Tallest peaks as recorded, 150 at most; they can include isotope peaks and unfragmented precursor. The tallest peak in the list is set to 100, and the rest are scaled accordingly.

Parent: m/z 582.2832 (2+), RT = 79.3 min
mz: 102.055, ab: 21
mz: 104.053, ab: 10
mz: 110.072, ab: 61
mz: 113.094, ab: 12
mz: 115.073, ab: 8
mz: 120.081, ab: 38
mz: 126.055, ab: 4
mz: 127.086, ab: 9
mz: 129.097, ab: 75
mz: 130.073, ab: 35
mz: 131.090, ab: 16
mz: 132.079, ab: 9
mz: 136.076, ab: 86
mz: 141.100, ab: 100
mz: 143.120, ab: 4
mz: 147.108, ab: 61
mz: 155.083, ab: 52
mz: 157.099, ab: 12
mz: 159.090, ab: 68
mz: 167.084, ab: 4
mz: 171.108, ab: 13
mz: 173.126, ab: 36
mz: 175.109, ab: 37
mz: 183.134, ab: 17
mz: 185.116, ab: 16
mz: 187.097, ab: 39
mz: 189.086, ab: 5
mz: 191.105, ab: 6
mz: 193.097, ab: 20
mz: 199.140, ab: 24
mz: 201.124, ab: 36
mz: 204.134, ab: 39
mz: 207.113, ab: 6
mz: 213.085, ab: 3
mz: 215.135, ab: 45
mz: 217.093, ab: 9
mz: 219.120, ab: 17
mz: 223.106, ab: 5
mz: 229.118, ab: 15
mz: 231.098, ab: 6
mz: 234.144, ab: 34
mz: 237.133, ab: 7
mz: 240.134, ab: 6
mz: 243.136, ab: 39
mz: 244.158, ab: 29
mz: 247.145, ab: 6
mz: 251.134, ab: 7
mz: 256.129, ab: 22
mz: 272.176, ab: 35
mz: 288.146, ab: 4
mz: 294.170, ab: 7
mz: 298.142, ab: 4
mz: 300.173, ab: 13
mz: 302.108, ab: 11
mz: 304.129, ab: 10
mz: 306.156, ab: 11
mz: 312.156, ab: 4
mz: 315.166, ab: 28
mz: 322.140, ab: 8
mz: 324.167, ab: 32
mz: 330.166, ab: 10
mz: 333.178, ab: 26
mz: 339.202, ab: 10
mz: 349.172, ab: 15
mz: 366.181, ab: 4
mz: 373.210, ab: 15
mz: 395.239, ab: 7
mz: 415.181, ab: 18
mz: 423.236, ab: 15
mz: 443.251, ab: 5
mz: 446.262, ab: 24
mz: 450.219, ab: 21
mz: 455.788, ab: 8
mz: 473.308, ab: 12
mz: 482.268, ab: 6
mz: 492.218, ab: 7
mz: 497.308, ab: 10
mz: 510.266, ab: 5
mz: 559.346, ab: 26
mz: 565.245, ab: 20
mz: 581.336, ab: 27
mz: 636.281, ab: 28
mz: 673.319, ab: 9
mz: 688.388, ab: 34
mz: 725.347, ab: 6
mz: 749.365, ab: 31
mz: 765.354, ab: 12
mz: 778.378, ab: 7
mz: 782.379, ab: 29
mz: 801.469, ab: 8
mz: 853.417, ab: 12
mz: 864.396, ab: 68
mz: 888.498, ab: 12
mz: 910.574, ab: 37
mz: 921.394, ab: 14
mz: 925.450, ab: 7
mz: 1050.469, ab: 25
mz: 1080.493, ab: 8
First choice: IWDLADTDSK (confidence 0.99)
Modified residues: none; Elemental formula: C51H78N12O19; Monoisotopic mass: 1162.5506 Da; Share of listed intensity explained: 18%; Cleavages seen: 8 of 9; Neutral mass: 1162.552 Da; Order taken from the database: S9-K10
Fragment matches:
| m/z | ion |
|---|---|
| 159.090 | Imm-W |
| 234.144 | y2 |
| 272.176 | a2 |
| 300.173 | b2 |
| 349.172 | y3 |
| 366.181 | y7-H2O++ |
| 450.219 | y4 |
| 510.266 | b4-H2O |
| 565.245 | y5 |
| 636.281 | y6 |
| 749.365 | y7 |
| 864.396 | y8 |
| 1050.469 | y9 |
Apparently also in the isolation window: VSHVSTGGGASLELLEGK (3+), giving y2 204.134, b3 324.167, y3 333.178, b4 423.236, y4 446.262, y5 559.346, y6 688.388, b9 782.379, y7 801.469, b10 853.417, y8 888.498

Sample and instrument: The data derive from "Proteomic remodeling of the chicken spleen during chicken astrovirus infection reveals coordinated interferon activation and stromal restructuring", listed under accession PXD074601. The material is from Gallus gallus. Sample conditions: strain: specific-pathogen-free White Leghorn; material: spleen; time: 4 days post-infection. The proteins underwent trypsin digestion. The peptides were measured on Q Exactive.